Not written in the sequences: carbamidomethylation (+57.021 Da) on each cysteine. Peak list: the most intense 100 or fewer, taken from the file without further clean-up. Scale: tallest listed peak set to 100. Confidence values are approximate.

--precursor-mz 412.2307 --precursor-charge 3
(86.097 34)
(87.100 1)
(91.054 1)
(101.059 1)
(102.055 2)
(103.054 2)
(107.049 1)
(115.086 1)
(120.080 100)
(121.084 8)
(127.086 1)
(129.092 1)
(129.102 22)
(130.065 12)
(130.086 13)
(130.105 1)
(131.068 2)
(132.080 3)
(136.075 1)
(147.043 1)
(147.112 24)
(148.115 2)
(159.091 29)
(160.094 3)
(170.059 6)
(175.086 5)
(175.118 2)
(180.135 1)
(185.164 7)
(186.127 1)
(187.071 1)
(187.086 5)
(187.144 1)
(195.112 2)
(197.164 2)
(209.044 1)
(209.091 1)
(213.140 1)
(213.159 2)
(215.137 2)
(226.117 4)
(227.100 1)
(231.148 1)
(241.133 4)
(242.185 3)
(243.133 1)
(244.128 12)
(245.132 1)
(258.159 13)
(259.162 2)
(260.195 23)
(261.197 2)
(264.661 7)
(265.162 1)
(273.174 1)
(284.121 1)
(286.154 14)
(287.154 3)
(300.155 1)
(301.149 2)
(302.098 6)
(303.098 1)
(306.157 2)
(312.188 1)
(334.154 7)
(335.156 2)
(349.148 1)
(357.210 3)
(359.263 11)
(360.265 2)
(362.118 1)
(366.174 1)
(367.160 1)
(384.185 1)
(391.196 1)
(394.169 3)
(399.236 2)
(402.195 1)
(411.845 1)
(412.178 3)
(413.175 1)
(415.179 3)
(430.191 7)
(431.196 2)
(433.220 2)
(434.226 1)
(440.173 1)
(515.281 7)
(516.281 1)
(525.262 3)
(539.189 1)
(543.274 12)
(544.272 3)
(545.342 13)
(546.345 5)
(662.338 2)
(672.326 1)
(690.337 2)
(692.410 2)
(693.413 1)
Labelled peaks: 147.112: y1 +K; 260.195: y2 +I; 359.263: y3 +V; 180.135: y3++; 545.342: y4 +W; 273.174: y4++; 692.410: y5 +F; 244.128: b2 +KD; 301.149: b3 +G; 430.191: b4 +E; 543.274: b5 +L; 690.337: b6 +F; 129.102: y1-H2O; 130.086: y1-NH3; 242.185: y2-H2O; 264.661: y4-NH3++; 226.117: b2-H2O; 227.100: b2-NH3; 284.121: b3-NH3; 525.262: b5-H2O; 672.326: b6-H2O; 402.195: a4; 515.281: a5; 185.164: internal VI-CO; 187.071: internal GE; 213.159: internal VI; 215.137: internal EL-CO; 243.133: internal EL; 258.159: internal WV-CO; 286.154: internal WV; 300.155: internal GEL; 302.098: internal DGE; 306.157: internal FW-CO; 334.154: internal FW; 399.236: internal WVI; 415.179: internal DGEL; 433.220: internal FWV; 86.097: imm(L/I); 102.055: imm(E); 120.080: imm(F); 159.091: imm(W); 87.100: imm(L/I) 13C; 121.084: imm(F) 13C; 130.105: y1-H2O 13C; 148.115: y1 13C; 160.094: imm(W) 13C; 245.132: b2 13C; 259.162: internal WV-CO 13C; 261.197: y2 13C; 265.162: y4-NH3++ 13C; 287.154: internal WV 13C; 303.098: internal DGE 13C; 335.156: internal FW 13C; 360.265: y3 13C; 431.196: b4 13C; 434.226: internal FWV 13C; 516.281: a5 13C; 544.272: b5 13C; 546.345: y4 13C; 693.413: y5 13C
Suggested sequence: KDGELFWVIK
Match confidence: high
Molecular formula: C60H91N13O15
Calculated monoisotopic mass: 1233.6758 Da
Precursor error: -4.4 ppm
Species: Nitrospira moscoviensis
Precursor neutral mass: 1233.670 Da

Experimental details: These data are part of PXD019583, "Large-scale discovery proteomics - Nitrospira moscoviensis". The origin of the sample is Nitrospira moscoviensis. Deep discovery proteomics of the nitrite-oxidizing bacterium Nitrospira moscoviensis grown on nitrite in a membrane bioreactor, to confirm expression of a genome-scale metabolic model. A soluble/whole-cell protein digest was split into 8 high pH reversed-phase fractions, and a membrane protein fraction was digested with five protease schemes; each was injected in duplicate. Conditions of this sample: run type: fraction series; strain: M-1; genome: NZ_CP011801.1; material: cells; medium: NOB mineral salts medium with nitrite; setting: membrane bioreactor, steady state; extract: soluble protein fraction, high pH reversed-phase fractionated; fraction: high pH fraction 6. Cleaved with trypsin. Mass spectrometer: Q Exactive.